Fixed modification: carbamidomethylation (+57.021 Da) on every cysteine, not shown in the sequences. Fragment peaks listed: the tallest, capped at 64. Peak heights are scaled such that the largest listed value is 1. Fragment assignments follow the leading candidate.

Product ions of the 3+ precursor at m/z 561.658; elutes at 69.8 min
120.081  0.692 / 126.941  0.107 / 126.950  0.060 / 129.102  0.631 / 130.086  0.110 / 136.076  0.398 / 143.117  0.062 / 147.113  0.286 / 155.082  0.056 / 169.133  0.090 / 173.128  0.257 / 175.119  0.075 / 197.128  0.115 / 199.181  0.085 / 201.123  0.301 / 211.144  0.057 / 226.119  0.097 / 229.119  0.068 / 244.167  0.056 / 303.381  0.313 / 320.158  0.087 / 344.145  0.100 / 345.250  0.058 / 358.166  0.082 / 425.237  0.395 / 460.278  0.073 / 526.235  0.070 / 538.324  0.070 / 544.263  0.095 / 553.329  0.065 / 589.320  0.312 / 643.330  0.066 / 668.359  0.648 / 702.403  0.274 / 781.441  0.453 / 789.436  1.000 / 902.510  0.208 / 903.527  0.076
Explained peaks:
* 147.113 = y1 +K
* 345.250 = y3 +VV
* 173.128 = y3^2
* 460.278 = y4 +D
* 589.320 = y5 +E
* 702.403 = y6 +L
* 789.436 = y7 +S
* 902.510 = y8 +L
* 553.329 = b5
* 668.359 = b6 +D
* 781.441 = b7 +I
* 129.102 = y1-18
* 130.086 = y1-17
* 226.119 = b2-18
* 169.133 = PV-28 internal
* 197.128 = PV internal
* 201.123 = LS internal
* 229.119 = ID internal
* 344.145 = EDV internal
* 425.237 = PVID internal
* 538.324 = PVIDI internal
Peptide: DKPVIDILSLEDVVK
Estimated confidence: 99%
Modified residues: none; Elemental formula: C76H131N17O25; Backbone bonds with an ion: 9 of 14; Neutral mass: 1681.952 Da

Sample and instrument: Digestion enzyme: trypsin. These are HCD spectra.